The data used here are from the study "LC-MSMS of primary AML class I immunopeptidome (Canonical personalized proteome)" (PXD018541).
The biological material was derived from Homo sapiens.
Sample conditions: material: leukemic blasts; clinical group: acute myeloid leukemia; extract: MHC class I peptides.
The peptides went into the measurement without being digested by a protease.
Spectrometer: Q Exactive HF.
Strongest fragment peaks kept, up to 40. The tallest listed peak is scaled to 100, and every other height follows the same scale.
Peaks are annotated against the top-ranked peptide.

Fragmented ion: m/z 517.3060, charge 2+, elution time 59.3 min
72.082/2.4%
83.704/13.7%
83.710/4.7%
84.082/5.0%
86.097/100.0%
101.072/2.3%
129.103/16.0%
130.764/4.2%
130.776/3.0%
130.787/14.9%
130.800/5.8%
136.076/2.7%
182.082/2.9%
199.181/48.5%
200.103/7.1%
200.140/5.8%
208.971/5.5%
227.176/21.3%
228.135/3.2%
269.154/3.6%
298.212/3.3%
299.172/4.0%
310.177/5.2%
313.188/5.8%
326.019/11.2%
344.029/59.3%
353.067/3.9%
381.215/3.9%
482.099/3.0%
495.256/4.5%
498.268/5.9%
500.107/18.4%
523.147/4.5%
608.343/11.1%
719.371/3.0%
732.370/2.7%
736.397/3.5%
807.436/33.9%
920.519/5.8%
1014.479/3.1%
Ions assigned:
182.082	y1 +Y
310.177	y2 +K
381.215	y3 +A
495.256	y4 +N
608.343	y5 +L
736.397	y6 +Q
807.436	y7 +A
920.519	y8 +L
227.176	b2 +IL
298.212	b3 +A
719.371	y6-NH3
199.181	a2
200.103	AQ internal
200.140	AK internal
228.135	LN internal
299.172	LNA internal
313.188	LAQ internal
84.082	immonium K-NH3
86.097	immonium L/I
101.072	immonium Q
136.076	immonium Y
Peptide call: ILAQLNAKY (99%)
Mods: none | Precursor mass error: +0.6 ppm | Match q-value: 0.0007 | Protein match: RNA polymerase-associated protein RTF1 homolog (RTF1, Q92541) | Organism: Homo sapiens | Residues the ladder does not order: none